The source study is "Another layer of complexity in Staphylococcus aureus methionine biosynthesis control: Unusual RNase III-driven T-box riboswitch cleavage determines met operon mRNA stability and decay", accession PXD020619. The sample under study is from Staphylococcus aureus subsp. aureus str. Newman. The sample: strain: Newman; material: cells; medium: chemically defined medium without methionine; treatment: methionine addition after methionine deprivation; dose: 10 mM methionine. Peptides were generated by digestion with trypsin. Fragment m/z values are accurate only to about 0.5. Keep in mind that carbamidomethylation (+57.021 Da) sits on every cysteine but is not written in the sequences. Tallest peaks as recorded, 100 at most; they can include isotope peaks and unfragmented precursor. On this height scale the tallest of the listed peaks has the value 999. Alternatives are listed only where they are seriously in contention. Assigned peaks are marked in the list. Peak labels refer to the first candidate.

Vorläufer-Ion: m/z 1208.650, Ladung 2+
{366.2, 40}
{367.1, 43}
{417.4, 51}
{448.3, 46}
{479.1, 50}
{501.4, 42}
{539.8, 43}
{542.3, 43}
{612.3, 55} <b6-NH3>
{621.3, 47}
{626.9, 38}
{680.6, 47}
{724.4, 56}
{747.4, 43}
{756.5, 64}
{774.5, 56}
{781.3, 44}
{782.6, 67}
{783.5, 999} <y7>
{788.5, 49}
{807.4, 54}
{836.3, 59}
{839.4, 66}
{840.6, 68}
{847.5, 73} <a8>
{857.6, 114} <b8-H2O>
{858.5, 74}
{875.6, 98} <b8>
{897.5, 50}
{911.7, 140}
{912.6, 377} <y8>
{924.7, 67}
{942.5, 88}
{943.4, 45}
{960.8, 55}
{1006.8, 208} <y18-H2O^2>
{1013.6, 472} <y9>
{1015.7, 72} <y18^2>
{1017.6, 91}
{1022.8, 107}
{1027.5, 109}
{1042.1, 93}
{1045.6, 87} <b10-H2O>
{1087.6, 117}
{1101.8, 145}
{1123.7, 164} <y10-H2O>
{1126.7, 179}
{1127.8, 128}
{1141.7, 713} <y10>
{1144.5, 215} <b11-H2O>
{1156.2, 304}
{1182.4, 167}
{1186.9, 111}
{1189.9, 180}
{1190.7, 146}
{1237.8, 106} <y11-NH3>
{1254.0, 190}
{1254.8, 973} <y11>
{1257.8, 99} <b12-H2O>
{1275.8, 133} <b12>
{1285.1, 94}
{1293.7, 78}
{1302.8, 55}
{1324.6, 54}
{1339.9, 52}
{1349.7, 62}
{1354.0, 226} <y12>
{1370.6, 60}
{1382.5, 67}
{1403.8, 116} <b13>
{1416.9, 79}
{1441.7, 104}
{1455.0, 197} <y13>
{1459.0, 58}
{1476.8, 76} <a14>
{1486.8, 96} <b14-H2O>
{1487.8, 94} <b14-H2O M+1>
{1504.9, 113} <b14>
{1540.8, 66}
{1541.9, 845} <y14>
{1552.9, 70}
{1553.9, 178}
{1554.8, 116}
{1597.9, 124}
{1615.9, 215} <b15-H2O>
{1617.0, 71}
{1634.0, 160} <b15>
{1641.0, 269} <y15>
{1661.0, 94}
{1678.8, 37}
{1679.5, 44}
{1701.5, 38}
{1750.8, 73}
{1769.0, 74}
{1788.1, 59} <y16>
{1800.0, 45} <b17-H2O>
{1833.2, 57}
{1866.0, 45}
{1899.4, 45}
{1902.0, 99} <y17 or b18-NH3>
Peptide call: TTIAQNFVSTVIQTEPSTSLIR[Label:13C(6)15N(4)]
Probability: 99%
Modifications: a heavy SILAC label on R22
Molecular formula: C99[13C]6H176N24[15N]4O36
Explained intensity: 57%
Backbone bonds with an ion: 11 of 21
Protein's organism: Staphylococcus aureus